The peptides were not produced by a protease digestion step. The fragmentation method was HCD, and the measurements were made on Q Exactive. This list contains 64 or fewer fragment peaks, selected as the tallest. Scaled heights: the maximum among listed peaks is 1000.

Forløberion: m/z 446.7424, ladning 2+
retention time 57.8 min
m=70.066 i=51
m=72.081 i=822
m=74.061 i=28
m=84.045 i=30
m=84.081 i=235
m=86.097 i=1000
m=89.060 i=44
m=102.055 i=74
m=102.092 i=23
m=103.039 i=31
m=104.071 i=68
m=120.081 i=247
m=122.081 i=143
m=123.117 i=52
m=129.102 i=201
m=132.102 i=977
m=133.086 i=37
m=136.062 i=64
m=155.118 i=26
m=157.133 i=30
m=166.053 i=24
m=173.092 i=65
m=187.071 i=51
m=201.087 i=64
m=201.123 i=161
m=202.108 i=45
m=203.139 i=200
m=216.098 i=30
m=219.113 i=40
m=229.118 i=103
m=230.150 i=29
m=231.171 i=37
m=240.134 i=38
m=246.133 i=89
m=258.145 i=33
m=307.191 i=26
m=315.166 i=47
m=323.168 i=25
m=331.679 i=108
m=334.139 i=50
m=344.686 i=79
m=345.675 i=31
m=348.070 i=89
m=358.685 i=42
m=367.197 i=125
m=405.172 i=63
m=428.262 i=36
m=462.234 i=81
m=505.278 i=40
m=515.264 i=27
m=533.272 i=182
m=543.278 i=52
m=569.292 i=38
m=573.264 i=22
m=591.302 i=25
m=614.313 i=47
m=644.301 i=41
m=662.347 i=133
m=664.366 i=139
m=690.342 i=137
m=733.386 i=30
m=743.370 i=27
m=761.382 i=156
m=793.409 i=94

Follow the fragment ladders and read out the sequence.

Converting the precursor at m/z 446.7424 (2+) to neutral mass gives 891.470 Da.

y series from the C-terminal end, starting value H2O + H+ (19.018):
y1 132.102: +113.084 = L/I
y2 203.139: +71.037 = A
y? 664.366: +461.227 = unidentified residues
y? 793.409: +129.043 = E
Step from the last y ion to MH+: 99.07 = V

b ladder, read from the N-terminal end, beginning with a proton (1.007):
b2 229.118: +228.111 = tentatively D + L/I, or E + V, or M + P, order unknown
b? 543.278: +314.160 = tentatively K + W, order unknown
b? 690.342: +147.064 = F
b? 761.382: +71.040 = A
From the final b ion to the whole peptide (MH+ minus water): 113.08 = L/I

Partial sequence: VE[314.160 Da]FAL. Each L may be isoleucine.

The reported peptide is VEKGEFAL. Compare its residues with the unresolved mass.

KGE weighs 314.159, for the gap of 314.160.
Total: 891.470 Da calculated, 891.470 Da from the precursor.

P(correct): 0.95
Peak annotations:
* 72.081 = imm. V
* 84.045 = imm. E-18
* 84.081 = imm. K-17
* 86.097 = imm. L/I
* 102.055 = imm. E
* 120.081 = imm. F
* 132.102 = y1
* 187.071 = int GE
* 201.123 = a2
* 203.139 = y2
* 219.113 = int FA
* 229.118 = b2
* 230.150 = int EK-28
* 240.134 = int EK-18
* 258.145 = int EK
* 315.166 = int EKG
* 334.139 = int GEF
* 345.675 = b6^2+
* 462.234 = int KGEF
* 543.278 = b5
* 662.347 = a6
* 664.366 = y6
* 690.342 = b6
* 733.386 = a7
* 743.370 = b7-18
* 761.382 = b7
* 793.409 = y7